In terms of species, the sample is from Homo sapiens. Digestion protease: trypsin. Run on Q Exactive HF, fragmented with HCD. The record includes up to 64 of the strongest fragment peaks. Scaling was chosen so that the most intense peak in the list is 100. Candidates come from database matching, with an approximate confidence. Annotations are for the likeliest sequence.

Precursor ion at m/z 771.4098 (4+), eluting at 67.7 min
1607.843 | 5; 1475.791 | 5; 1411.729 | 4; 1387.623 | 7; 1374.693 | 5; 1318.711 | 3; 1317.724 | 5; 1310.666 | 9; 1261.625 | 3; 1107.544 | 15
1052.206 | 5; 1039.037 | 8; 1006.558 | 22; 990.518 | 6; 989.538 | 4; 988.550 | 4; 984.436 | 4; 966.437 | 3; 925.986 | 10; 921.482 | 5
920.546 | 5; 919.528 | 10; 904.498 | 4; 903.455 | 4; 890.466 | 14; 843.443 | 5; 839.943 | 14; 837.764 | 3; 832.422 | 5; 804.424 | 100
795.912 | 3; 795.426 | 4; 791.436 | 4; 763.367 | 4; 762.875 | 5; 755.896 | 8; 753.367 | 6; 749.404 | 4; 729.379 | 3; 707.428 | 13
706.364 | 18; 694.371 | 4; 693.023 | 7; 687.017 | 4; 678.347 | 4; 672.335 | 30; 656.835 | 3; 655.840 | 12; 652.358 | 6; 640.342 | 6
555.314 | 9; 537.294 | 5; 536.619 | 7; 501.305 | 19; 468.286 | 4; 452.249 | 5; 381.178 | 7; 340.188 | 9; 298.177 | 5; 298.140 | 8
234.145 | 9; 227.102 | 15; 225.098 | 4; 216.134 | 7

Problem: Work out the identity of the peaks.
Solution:
y2+ 234.145
y5+ 501.305
y13+ 1310.666
y13++ 655.840
y14+ 1411.729
y14++ 706.364
y15++ 755.896
y16+ 1607.843
y16++ 804.424
y16+++ 536.619
y17++ 839.943
y18++ 890.466
y19++ 925.986
y20++ 990.518
y21++ 1039.037
y21+++ 693.023
y26+++ 843.443
b2+ 216.134
b5+ 555.314
b9+ 919.528
b10+ 1006.558
b15+ 1475.791
y16-H2O++ 795.426
y16-NH3++ 795.912
b10-H2O+ 988.550
b10-NH3+ 989.538
b15-H2O++ 729.379
PE internal 227.102
PEA internal 298.140
LSP internal 298.177
PEL internal 340.188
PPGLS internal 452.249
KPEL internal 468.286

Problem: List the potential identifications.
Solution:
* SKPELPPGLSPEATAPVTPSRPEGGEPGLSK, 0.99

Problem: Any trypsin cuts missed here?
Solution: None were missed.